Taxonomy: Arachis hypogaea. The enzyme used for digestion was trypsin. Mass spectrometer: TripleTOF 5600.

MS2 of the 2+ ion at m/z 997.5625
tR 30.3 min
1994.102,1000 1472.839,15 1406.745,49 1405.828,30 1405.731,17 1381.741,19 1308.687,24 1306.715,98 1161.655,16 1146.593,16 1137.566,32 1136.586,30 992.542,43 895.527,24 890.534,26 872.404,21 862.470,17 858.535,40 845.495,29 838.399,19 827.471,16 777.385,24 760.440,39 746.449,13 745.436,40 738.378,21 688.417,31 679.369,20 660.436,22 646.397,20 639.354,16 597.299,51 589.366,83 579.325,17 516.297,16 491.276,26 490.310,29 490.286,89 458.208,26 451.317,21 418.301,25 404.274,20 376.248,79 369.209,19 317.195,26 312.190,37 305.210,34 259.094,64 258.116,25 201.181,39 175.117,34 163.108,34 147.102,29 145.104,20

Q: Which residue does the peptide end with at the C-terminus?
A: The residue is arginine (R).

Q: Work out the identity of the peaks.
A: 175.117 = y1, 305.210 = tag ion, 376.248 = b1, 490.286 = b2, 516.297 = y4, 589.366 = b3, 688.417 = b4, 745.436 = b5, 858.535 = b6, 1136.586 = y9, 1405.731 = y12

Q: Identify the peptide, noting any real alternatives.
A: (+304.21)-ANVVGITINEYQVNR (high)

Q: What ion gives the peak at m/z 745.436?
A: That's b5 at m/z 745.436, in other words the first 5 residues (ANVVG), charge 1+.